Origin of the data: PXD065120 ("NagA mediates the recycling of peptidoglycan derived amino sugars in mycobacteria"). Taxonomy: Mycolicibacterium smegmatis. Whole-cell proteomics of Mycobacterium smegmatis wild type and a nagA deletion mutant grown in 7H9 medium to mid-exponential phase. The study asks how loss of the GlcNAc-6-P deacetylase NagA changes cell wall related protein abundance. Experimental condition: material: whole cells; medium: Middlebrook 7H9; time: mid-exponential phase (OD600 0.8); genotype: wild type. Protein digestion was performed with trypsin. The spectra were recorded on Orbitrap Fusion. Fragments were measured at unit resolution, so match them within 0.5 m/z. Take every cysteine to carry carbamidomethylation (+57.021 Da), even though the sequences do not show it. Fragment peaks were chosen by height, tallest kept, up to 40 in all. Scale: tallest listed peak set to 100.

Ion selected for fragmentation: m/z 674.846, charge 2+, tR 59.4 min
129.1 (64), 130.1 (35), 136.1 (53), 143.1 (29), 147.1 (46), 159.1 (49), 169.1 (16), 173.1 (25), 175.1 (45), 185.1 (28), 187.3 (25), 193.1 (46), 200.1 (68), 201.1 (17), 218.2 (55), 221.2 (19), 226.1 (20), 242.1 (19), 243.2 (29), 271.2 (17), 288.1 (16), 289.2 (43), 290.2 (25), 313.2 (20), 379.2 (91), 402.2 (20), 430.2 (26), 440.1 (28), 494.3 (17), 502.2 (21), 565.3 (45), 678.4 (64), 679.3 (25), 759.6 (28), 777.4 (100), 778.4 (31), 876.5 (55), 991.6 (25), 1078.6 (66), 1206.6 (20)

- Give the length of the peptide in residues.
  14 residues.

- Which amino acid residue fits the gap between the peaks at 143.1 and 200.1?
  The gap comes to 57.0. The residue that fits is glycine (G), residue mass 57.0.

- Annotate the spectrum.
  * 175.1 = y1+ +R
* 379.2 = y3+ +GF
* 494.3 = y4+ +D
* 565.3 = y5+ +A
* 678.4 = y6+ +L
* 777.4 = y7+ +V
* 876.5 = y8+ +V
* 991.6 = y9+ +D
* 1078.6 = y10+ +S
* 1206.6 = y12+ +GA
* 143.1 = b2+ +AA
* 200.1 = b3+ +G
* 271.2 = b4+ +A
* 243.2 = a4+
* 679.3 = y6+ isotope
* 778.4 = y7+ isotope

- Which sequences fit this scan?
  AAGASDVVLADGFR (confidence 0.99)

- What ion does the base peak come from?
  Ion y7+ is the peak at m/z 777.4: the last 7 residues (VLADGFR), charge 1+.

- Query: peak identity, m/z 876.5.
  The signal at m/z 876.5 corresponds to y8+, namely the last 8 residues (VVLADGFR), charge 1+.

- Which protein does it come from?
  NADPH quinone oxidoreductase FadB4 (fadB4, I7FI49), residues 182 to 195.